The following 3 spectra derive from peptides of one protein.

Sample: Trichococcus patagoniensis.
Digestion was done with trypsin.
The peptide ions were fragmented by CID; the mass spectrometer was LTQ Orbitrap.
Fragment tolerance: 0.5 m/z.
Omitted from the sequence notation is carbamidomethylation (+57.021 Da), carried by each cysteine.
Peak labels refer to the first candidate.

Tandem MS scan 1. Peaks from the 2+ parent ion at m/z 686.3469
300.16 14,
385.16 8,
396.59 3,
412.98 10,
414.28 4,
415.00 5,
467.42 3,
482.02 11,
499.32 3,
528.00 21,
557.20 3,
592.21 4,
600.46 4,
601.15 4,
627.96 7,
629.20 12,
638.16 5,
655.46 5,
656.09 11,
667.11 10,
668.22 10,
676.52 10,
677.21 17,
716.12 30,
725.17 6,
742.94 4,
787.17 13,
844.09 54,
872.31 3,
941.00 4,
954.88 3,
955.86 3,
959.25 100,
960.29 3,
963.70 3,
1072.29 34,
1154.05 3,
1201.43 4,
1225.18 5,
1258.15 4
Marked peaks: y7-H2O++ or a4 = 385.16, b4 = 412.98, y4 = 482.02, b5 = 528.00, y11-H2O++ = 592.21, y11++ = 601.15, y5 = 629.20, b7-H2O = 638.16, b7 = 656.09, p-H2O++ = 677.21, y6 = 716.12, b8-H2O = 725.17, y7 = 787.17, y8 = 844.09, b9-H2O = 872.31, y9 = 959.25, y9 isotope = 960.29, y10 = 1072.29, y11 = 1201.43
Candidate peptides:
- LGEIDGASFTYAK	99%

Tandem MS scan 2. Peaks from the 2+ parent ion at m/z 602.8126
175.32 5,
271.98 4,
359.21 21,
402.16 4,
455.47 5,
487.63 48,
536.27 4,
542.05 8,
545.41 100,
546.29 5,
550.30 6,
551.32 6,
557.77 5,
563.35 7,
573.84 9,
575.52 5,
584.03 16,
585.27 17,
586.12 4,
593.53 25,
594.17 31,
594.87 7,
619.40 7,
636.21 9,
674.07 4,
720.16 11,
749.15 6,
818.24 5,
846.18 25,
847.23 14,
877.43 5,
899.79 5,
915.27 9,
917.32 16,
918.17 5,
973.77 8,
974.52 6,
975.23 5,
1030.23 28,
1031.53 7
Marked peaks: y3 = 359.21, y9++ = 545.41, p-H2O++ = 593.53, y6 = 720.16, a7 = 818.24, b7 = 846.18, b7 isotope = 847.23, b8 = 917.32, b8 isotope = 918.17, b9 = 1030.23
Candidate peptides:
- DVNRTMEALR	98%

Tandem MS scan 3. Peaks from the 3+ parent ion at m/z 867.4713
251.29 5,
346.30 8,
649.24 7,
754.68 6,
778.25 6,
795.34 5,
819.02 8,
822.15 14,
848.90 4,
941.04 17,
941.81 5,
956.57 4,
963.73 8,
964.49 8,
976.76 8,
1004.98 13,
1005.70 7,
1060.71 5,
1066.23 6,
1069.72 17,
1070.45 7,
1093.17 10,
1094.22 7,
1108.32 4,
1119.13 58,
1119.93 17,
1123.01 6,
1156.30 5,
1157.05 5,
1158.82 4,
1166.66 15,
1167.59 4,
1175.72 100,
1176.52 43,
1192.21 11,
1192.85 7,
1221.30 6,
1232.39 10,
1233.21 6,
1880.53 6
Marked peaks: y7 = 649.24, b13++ = 754.68, y8 = 778.25, b14++ = 819.02, y22+++ = 822.15, y17++ = 941.04, y9 = 964.49, b16++ = 976.76, y18++ = 1004.98, y19++ = 1069.72, y10 = 1093.17, y10 isotope = 1094.22, y20++ = 1119.13, b20++ = 1157.05, y21-H2O++ = 1166.66, y21++ = 1175.72, b21++ = 1192.21, y11 = 1221.30, y22++ = 1232.39, y17 = 1880.53
Candidate peptides:
- HLIVEKPIFSNTKEWEAAFAAAK	99%

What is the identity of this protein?
Putative dehydrogenase (C8U37_11045, A0A2T5IJY0).

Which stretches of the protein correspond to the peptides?
HLIVEKPIFSNTKEWEAAFAAAK (89-111), LGEIDGASFTYAK (139-151), DVNRTMEALR (312-321).

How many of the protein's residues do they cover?
A total of 46 of 331 residues (14%).